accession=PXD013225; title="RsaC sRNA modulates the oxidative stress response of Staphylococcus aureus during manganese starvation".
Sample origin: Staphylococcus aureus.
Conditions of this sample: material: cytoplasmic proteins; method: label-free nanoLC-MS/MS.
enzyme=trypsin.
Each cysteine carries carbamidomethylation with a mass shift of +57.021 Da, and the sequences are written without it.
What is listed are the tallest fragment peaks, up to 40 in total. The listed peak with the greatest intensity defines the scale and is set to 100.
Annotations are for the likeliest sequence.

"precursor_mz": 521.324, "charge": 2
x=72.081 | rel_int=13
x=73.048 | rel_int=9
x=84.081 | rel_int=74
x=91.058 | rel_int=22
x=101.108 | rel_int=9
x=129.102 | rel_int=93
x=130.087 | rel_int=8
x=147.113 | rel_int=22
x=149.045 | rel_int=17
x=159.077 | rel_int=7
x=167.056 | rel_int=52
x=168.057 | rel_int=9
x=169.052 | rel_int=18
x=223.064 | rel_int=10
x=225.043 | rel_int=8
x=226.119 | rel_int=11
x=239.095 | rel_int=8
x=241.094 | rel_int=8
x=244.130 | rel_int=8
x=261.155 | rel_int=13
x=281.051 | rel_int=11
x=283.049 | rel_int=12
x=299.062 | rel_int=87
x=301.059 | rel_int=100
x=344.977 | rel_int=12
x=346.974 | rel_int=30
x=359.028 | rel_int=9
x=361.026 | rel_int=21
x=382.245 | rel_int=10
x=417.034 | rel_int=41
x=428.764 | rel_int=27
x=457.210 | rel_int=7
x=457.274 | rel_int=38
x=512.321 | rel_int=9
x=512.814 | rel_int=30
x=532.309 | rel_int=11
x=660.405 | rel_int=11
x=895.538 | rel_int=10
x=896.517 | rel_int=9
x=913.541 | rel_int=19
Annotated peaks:
* 72.081 = immonium V
* 84.081 = immonium K-NH3
* 101.108 = a1
* 129.102 = y1-H2O
* 130.087 = y1-NH3
* 147.113 = y1
* 244.130 = y2-NH3
* 261.155 = y2
* 382.245 = b4
* 428.764 = y8 2+
* 457.274 = y9 2+
* 512.321 = precursor-H2O 2+
* 512.814 = precursor-NH3 2+
* 532.309 = y5
* 660.405 = y6
* 895.538 = b9
* 896.517 = y9-NH3
* 913.541 = y9
Hits:
1) KGPVKTVANK, 99%
PTMs: none | Formula: C46H84N14O13 | Calculated mass: 1040.6342 Da | Matched intensity: 45% | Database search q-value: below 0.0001 | From protein: Small ribosomal subunit protein uS13 (rpsM, P66387) | Protein positions: 110-119 | Order not shown by the fragments: P3-V4, T6-A8